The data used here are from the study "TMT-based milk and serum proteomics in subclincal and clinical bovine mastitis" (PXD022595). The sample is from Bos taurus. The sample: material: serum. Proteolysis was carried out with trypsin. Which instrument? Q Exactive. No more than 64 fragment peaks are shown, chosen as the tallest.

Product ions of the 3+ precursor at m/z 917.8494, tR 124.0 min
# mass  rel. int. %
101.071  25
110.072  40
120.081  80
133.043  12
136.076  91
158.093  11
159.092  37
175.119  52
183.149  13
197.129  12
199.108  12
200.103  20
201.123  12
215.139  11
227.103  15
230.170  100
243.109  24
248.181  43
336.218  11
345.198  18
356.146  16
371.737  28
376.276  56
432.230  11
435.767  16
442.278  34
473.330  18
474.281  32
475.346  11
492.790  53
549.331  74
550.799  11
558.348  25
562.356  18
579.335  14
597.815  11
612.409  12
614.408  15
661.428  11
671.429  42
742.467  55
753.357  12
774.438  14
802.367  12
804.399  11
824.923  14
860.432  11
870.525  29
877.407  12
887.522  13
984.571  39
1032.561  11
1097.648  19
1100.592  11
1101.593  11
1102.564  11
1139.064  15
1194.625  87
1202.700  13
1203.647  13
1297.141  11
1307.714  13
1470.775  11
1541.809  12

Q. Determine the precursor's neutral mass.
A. 2750.526 Da; that is (m/z − 1.00728) times 3.

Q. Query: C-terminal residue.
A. Arginine (R)

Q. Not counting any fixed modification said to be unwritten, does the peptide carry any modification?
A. Yes. What should be reported: a TMT 6/10/11-plex tag on the N-terminus.

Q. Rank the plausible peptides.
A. [TMT6plex]-TLNLAQNLLAYLPEELFHPLGR, probability 99%

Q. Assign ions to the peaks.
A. [(101.071, "immonium Q"), (110.072, "immonium H"), (120.081, "immonium F"), (136.076, "immonium Y"), (158.093, "y(1)-NH3"), (175.119, "y(1)"), (199.108, "PE-CO internal"), (200.103, "AQ internal"), (227.103, "PE internal"), (230.170, "tag ion"), (243.109, "QN internal"), (356.146, "PEE internal"), (442.278, "y(4)"), (558.348, "b(3)"), (579.335, "y(5)"), (597.815, "y(10)^2+"), (671.429, "b(4)"), (742.467, "b(5)"), (753.357, "PEELFH internal"), (870.525, "b(6)"), (984.571, "b(7)"), (1097.648, "b(8)"), (1194.625, "y(10)"), (1307.714, "y(11)"), (1470.775, "y(12)"), (1541.809, "y(13)")]